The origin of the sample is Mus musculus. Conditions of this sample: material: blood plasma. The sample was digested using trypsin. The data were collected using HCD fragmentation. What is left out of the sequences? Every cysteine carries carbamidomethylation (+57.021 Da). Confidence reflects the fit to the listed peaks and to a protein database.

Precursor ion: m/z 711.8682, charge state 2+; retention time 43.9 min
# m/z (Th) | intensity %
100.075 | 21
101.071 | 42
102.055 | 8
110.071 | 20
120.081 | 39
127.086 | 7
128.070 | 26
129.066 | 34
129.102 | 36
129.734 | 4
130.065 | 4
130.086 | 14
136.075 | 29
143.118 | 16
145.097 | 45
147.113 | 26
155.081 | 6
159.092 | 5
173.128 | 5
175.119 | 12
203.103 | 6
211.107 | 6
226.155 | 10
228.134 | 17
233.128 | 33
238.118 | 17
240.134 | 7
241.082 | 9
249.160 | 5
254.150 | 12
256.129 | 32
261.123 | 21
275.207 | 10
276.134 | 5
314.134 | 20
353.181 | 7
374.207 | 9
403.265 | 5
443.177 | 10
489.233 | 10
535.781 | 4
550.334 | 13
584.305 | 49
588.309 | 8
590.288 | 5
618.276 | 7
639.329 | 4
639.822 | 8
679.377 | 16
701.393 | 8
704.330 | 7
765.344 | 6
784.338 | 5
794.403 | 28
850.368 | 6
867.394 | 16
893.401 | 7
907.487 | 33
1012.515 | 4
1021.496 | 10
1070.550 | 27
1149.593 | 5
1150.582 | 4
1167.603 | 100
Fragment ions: y1 +K 147.11; y2 +K 275.21; y3 +Q 403.27; y4 +F 550.33; y5 +E 679.38; y6 +D 794.40; y7 +L 907.49; y8 +Y 1070.55; y8++ 535.78; y9 +P 1167.60; y9++ 584.31; b1 +(fo)-V 128.07; b2 +Q 256.13; b3 +P 353.18; y1-H2O 129.10; y1-NH3 130.09; y9-H2O 1149.59; y9-NH3 1150.58; y10-H2O++ 639.33; y10-NH3++ 639.82; b2-H2O 238.12; a1 100.08; a2 228.13; internal PY-CO 233.13; internal PY 261.12; internal FQ 276.13; internal PYL 374.21; internal PYLD 489.23; internal PYLDE 618.28; internal PYLDEF 765.34; immonium Q 101.07; immonium E 102.06; immonium F 120.08; immonium Y 136.08
Proposed peptide: (fo)-VQPYLDEFQKK (prob. 0.85)
Modifications: formylation on the N-terminus
Calculated monoisotopic mass: 1421.7191 Da
Mass error: +1.9 ppm
Share of listed intensity explained: 69%
Cleavages seen: 10 of 10
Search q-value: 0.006
Residues the ladder does not order: none